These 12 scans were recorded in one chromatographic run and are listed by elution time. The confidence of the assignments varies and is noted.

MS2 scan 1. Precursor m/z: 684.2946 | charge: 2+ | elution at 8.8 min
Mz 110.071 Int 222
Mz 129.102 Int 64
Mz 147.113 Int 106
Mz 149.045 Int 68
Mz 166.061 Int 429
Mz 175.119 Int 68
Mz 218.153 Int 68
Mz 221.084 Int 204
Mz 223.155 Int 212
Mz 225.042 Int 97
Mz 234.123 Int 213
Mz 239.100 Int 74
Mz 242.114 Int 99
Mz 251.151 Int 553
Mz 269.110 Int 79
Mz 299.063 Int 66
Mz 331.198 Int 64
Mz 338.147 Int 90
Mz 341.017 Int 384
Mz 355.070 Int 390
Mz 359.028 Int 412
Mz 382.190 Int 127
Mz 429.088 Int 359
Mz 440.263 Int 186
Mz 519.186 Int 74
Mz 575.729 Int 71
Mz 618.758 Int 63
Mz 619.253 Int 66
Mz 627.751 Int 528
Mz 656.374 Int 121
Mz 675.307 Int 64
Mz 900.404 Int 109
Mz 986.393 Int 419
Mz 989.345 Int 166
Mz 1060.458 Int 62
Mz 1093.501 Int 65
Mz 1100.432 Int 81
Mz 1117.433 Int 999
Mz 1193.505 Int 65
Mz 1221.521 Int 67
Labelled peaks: 147.113 y1 +K | 218.153 y2 +A | 986.393 y9 | 1117.433 y10 +M | 627.751 y11(2+) +H | 251.151 b2 +IH | 382.190 b3 +M | 575.729 b10(2+) | 129.102 y1-18 | 618.758 y11-18(2+) | 223.155 a2 | 110.071 immonium H
Proposed sequence: IHMGNC[Carbamidomethyl]AENTAK plus a sodium ion in place of a proton (+21.982 Da), site not determined
Estimated probability: 0.40

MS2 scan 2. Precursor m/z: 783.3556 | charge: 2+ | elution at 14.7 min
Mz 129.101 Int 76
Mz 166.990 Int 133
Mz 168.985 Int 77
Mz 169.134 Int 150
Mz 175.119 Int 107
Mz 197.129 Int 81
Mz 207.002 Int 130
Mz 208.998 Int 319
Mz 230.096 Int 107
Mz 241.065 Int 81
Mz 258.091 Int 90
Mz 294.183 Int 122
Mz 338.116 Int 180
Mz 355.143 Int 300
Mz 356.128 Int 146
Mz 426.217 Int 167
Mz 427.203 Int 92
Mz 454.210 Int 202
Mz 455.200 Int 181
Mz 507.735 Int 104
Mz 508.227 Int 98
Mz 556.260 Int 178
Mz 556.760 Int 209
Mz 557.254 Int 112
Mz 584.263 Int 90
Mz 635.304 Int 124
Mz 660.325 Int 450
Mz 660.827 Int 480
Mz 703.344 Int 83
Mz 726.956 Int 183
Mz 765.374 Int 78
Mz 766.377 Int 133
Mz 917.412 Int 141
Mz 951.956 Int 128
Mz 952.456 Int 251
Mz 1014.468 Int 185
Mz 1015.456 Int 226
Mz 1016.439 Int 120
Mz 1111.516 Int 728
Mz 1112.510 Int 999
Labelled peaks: 1015.456 y8 | 508.227 y8(2+) | 1112.510 y9 +P | 556.760 y9(2+) | 703.344 y12(2+) +PPV | 258.091 b2 +C[Carbamidomethyl]P | 355.143 b3 +P | 454.210 b4 +V | 129.101 y1-18 | 230.096 a2 | 426.217 a4 | 294.183 internal PPV
Proposed sequence: C[Carbamidomethyl]PPVPPPQ[Deamidated]QC[Carbamidomethyl]QEK
Estimated probability: 0.20
Close rivals: C[Carbamidomethyl]PPVPPPQQ[Deamidated]C[Carbamidomethyl]QEK (confidence 0.20); C[Carbamidomethyl]PPVPPPQQC[Carbamidomethyl]Q[Deamidated]EK (confidence 0.15)
The peaks do not settle the modification site.

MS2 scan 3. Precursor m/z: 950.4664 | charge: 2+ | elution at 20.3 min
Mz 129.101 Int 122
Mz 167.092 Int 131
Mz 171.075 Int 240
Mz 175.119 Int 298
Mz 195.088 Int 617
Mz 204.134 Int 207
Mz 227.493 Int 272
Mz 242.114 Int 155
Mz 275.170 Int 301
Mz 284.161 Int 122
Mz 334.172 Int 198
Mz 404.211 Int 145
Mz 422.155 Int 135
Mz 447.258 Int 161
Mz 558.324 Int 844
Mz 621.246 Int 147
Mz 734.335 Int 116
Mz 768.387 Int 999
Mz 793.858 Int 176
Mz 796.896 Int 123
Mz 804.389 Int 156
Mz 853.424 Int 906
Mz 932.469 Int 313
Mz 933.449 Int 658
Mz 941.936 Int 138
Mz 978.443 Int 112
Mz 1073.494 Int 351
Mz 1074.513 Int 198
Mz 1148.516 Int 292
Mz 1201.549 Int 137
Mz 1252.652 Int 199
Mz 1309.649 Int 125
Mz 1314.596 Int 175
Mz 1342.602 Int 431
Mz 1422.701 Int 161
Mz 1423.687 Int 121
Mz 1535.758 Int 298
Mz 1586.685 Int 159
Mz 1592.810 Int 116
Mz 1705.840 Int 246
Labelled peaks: 204.134 y2 +GK | 275.170 y3 +A | 558.324 y6 +P[Oxidation]GL | 1252.652 y13 | 1535.758 y16 +P[Oxidation]P[Oxidation]G | 768.387 y16(2+) | 796.896 y17(2+) +G | 1705.840 y18 +P[Oxidation] | 853.424 y18(2+) | 195.088 b2 +GH | 1342.602 b14 | 129.101 y1-18 | 167.092 a2 | 171.075 internal P[Oxidation]G | 284.161 internal GLP[Oxidation]
Proposed sequence: GHP[Oxidation]GP[Oxidation]P[Oxidation]GPP[Oxidation]GEQGLP[Oxidation]GLAGK
Estimated probability: 0.35

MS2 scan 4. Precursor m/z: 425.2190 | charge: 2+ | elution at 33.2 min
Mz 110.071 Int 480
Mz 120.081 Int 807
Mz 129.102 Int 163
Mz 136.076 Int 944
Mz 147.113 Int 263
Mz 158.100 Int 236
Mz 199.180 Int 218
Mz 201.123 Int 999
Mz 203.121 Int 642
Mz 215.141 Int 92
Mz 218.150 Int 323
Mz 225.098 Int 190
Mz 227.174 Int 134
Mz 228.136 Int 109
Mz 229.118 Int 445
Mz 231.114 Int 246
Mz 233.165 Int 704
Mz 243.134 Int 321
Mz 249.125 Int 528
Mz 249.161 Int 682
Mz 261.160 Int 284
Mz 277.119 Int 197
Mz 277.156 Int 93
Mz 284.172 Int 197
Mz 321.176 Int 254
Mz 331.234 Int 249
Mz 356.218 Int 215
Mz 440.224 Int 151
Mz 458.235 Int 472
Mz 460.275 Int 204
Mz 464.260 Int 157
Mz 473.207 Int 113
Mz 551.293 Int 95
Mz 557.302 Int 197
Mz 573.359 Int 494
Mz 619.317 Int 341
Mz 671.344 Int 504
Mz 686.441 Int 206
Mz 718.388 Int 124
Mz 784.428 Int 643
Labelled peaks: 147.113 y1 +K | 284.172 y2 +H | 619.317 y5 +STF | 718.388 y6 +V | 231.114 b2 +MV | 129.102 y1-18 | 203.121 a2 | 110.071 immonium H | 120.081 immonium F
Proposed sequence: MVSTFHK
Estimated probability: 0.60
Close rivals: EM[Oxidation]LELAK (confidence 0.20)
More than one peptide fits the precursor and some of the fragments.

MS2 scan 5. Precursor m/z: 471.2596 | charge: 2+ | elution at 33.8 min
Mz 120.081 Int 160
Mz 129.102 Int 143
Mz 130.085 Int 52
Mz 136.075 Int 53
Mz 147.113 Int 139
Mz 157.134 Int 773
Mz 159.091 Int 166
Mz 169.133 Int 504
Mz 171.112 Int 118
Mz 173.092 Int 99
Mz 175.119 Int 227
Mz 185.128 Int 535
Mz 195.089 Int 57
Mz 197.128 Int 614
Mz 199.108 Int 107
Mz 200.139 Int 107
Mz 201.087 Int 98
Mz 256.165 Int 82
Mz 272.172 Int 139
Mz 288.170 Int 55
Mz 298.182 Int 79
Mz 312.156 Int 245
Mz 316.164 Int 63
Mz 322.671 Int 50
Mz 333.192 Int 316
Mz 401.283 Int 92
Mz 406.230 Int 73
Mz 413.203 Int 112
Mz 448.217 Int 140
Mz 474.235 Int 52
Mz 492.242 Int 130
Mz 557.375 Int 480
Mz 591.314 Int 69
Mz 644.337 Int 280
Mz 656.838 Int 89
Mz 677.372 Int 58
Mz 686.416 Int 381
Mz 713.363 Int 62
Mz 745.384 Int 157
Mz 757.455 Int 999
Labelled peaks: 147.113 y1 +K | 333.192 y2 +W | 448.217 y3 +D | 644.337 y5 +PV | 322.671 y5(2+) | 745.384 y6 +T | 197.128 b2 +[Delta:H(2)C(2)]-VA | 129.102 y1-18 | 130.085 y1-17 | 316.164 y2-17 | 591.314 b6-18 | 169.133 a2 | 312.156 internal PVD | 413.203 internal TPVD | 159.091 immonium W
Proposed sequence: [Delta:H(2)C(2)]-VATPVDWK
Estimated probability: 0.85

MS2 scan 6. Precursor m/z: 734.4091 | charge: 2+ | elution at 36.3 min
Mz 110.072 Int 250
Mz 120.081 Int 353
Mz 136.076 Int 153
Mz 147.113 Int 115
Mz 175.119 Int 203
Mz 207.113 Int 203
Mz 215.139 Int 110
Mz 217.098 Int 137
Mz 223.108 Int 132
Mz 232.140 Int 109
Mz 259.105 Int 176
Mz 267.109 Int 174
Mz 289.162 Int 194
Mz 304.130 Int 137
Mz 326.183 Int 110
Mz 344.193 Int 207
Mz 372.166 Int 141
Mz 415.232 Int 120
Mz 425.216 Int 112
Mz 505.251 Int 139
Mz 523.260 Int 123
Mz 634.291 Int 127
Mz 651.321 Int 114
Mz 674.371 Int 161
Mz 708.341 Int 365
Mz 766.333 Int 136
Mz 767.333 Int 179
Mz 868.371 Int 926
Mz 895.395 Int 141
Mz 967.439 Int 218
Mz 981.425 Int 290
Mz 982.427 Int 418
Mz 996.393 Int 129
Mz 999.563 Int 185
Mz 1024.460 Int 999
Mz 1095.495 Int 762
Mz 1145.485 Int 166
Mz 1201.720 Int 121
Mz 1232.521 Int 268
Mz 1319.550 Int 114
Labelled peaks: 147.113 y1 +K | 674.371 y6 | 207.113 b2-18
Proposed sequence: Q[Ammonia-loss]LALAEGKPLETSK
Estimated probability: 0.25

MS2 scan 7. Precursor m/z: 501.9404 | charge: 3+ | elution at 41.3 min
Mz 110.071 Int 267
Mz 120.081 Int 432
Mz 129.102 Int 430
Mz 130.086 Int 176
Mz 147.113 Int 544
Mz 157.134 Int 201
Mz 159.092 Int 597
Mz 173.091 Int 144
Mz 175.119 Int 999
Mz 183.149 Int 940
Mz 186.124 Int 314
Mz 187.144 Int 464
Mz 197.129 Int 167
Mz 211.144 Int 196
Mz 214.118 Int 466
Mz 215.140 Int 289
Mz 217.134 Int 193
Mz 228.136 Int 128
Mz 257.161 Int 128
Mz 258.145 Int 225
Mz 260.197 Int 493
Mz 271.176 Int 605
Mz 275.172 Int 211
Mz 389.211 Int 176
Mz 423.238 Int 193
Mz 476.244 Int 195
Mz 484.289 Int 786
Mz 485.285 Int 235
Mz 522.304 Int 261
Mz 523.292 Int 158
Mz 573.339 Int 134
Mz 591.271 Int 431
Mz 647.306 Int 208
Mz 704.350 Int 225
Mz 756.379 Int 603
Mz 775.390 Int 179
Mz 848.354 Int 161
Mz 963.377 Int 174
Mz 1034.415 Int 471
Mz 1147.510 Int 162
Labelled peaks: 147.113 y1 +K | 476.244 y5 | 591.271 y6 +D | 704.350 y7 +I | 775.390 y8 +A | 215.140 b2 +TI | 129.102 y1-18 | 130.086 y1-17 | 186.124 y2-18 | 197.129 b2-18 | 187.144 a2
Proposed sequence: TITAEVLAIDGNTGK as its M+1 isotope
Estimated probability: 0.90

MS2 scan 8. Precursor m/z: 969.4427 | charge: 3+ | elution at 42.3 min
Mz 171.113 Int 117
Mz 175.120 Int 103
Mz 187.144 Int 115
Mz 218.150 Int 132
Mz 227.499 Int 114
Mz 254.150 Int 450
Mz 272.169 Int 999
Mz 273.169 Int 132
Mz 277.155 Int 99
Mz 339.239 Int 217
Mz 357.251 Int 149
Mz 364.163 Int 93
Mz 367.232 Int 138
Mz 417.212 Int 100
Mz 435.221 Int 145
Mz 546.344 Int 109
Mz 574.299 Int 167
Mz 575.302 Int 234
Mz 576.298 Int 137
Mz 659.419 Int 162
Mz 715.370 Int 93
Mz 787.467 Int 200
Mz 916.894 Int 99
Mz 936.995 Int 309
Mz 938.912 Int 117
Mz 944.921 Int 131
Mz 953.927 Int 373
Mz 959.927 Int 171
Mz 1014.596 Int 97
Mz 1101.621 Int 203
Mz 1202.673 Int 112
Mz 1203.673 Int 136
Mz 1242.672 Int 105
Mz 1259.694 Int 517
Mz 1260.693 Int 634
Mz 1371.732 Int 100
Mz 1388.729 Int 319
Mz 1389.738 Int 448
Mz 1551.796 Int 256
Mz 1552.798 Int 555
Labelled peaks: 175.120 y1 +R | 272.169 y2 +P | 715.370 y7
Proposed sequence: C[Carbamidomethyl]DLSYLHTSHC[Carbamidomethyl]LASGEVM[Oxidation]ISALGDPR as its M+1 isotope
Estimated probability: 0.45

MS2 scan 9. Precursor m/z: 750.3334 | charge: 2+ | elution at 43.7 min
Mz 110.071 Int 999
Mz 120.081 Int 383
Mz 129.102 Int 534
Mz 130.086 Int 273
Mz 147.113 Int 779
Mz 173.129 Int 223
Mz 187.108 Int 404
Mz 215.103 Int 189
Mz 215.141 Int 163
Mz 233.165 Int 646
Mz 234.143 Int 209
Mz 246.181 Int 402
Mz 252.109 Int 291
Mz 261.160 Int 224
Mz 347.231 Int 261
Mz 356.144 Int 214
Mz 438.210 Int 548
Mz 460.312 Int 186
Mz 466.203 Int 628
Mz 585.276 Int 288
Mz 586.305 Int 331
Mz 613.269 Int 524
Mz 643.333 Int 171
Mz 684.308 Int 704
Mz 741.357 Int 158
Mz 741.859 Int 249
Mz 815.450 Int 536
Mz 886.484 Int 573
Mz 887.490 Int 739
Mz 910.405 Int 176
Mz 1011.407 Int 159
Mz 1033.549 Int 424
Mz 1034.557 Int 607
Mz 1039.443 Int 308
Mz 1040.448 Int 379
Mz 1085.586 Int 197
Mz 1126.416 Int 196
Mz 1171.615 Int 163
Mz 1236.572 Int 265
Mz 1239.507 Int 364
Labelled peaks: 147.113 y1 +K | 234.143 y2 +S | 1011.407 y8 | 1126.416 y9 +D | 1239.507 y10 +L | 261.160 b2 +FI | 129.102 y1-18 | 130.086 y1-17 | 233.165 a2 | 110.071 immonium H | 120.081 immonium F
Proposed sequence: FILDGWHEMDSK, carrying a sodium ion in place of a proton (+21.982 Da) at an undetermined site
Estimated probability: 0.40

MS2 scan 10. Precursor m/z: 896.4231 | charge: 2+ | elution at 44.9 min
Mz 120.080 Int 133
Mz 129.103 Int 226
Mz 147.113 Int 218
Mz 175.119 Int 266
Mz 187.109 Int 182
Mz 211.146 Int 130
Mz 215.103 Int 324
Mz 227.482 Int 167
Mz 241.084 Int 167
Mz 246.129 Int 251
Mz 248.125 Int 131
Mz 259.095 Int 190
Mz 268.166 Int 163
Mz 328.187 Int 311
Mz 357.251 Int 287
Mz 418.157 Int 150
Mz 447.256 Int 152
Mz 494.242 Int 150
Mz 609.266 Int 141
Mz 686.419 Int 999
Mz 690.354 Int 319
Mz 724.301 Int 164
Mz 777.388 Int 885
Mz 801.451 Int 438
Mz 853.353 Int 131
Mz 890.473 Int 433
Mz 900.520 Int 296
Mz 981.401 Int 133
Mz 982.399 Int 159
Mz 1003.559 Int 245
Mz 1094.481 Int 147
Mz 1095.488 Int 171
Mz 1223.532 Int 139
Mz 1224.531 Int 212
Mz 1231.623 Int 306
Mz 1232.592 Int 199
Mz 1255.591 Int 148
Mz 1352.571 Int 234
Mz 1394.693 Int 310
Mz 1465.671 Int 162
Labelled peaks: 175.119 y1 +R | 494.242 y4 +TSM | 609.266 y5 +D | 724.301 y6 +N[Deamidated] | 981.401 y8 +QE | 1094.481 y9 +L | 1223.532 y10 +E | 215.103 b2 +DV | 328.187 b3 +I | 187.109 a2 | 982.399 y8 13C | 1095.488 y9 13C
Proposed sequence: DVILQELQEN[Deamidated]DTSMR
Estimated probability: 0.98

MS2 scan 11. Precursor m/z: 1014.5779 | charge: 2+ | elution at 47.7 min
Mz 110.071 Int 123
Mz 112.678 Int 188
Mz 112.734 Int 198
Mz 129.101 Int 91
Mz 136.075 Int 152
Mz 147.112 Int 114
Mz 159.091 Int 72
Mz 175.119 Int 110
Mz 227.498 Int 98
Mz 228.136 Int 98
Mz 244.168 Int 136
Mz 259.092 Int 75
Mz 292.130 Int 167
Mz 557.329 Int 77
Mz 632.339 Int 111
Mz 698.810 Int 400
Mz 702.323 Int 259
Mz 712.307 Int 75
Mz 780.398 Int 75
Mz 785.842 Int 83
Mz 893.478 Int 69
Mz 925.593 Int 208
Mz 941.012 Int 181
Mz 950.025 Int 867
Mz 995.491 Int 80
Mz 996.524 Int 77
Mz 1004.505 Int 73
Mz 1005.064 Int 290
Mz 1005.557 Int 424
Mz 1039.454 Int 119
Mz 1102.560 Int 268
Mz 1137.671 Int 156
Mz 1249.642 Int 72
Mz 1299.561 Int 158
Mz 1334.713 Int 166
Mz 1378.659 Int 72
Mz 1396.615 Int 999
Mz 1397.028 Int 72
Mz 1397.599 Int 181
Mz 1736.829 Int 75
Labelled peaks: 147.112 y1 +K | 557.329 y5 | 925.593 y8 +LVR | 1137.671 y10 +PD | 1102.560 b9 | 941.012 b16(2+) | 129.101 y1-18 | 1005.064 precursor-18(2+) | 1005.557 precursor-17(2+) | 159.091 immonium W
Proposed sequence: VWSTFLRPDLVRPALEK as its M+1 isotope
Estimated probability: 0.70

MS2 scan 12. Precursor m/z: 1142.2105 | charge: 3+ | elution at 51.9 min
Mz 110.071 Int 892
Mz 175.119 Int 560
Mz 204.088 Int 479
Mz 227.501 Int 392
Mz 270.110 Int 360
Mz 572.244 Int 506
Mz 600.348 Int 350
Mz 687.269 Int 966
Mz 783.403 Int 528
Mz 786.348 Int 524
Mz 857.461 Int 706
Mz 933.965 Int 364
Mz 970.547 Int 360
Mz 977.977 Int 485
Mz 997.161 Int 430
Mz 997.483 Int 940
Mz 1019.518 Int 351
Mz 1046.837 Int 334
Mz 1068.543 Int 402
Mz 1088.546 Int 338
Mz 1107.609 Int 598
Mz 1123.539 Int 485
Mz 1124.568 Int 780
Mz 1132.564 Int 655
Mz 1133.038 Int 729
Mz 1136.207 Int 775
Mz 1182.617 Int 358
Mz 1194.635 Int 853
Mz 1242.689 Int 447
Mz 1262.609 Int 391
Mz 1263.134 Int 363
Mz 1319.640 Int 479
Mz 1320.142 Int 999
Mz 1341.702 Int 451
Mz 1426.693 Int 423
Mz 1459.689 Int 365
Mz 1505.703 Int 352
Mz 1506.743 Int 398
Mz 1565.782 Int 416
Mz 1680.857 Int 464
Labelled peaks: 175.119 y1 +R | 600.348 y5 | 857.461 y7 +AW | 970.547 y8 +L | 1107.609 y9 +H | 1194.635 y10 +S | 1341.702 y11 +F | 1565.782 y13 +SH | 783.403 y13(2+) | 933.965 y16(2+) +SVD | 1068.543 y19(2+) +VAV | 1182.617 y21(2+) +EV | 1262.609 y22(2+) +C[Carbamidomethyl] | 1319.640 y23(2+) +N | 1426.693 y25(2+) +DV | 572.244 b5 | 687.269 b6 +D | 786.348 b7 +V | 270.110 b3-18 | 1136.207 precursor-17(3+) | 110.071 immonium H | 1320.142 y23(2+) 13C
Proposed sequence: ASEFHDVNC[Carbamidomethyl]EVVAVSVDSHFSHLAWINTPR as its M+1 isotope
Estimated probability: 0.98

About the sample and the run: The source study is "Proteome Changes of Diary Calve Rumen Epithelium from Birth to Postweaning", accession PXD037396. Species of origin: Bos taurus. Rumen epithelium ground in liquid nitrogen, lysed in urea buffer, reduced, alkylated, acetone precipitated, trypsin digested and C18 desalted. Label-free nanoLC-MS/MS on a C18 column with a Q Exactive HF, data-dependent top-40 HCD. The digesting enzyme was trypsin. Acquisition details: instrument Q Exactive HF, fragmentation HCD.